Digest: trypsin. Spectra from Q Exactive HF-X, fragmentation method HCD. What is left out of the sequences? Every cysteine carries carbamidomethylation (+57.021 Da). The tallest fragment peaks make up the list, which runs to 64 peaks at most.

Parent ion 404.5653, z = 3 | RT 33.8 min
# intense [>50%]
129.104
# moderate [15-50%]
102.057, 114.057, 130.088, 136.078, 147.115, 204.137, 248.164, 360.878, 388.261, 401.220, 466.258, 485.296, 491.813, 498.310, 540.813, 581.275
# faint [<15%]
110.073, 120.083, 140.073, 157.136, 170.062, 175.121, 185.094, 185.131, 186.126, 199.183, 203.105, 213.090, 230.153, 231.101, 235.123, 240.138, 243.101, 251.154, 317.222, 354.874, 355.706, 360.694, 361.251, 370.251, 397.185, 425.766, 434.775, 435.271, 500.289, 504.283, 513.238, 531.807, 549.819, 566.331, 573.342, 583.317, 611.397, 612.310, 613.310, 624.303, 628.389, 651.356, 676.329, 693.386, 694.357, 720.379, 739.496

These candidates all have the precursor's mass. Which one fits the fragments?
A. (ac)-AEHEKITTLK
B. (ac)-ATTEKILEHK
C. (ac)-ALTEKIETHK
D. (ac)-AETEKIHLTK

Result: D, (ac)-AETEKIHLTK.

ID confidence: very strong, 99%
Assigned peaks:
ion	m/z
imm. E	102.057
imm. H	110.073
b(1)	114.057
y(1)-H2O	129.104
y(1)-NH3	130.088
y(1)	147.115
y(2)-H2O	230.153
b(2)	243.101
y(2)	248.164
y(3)	361.251
y(6) 2+	370.251
y(7)-H2O 2+	425.766
y(7) 2+	434.775
y(8) 2+	485.296
y(4)	498.310
y(9)-H2O 2+	540.813
y(9) 2+	549.819
y(5)	611.397
y(6)	739.496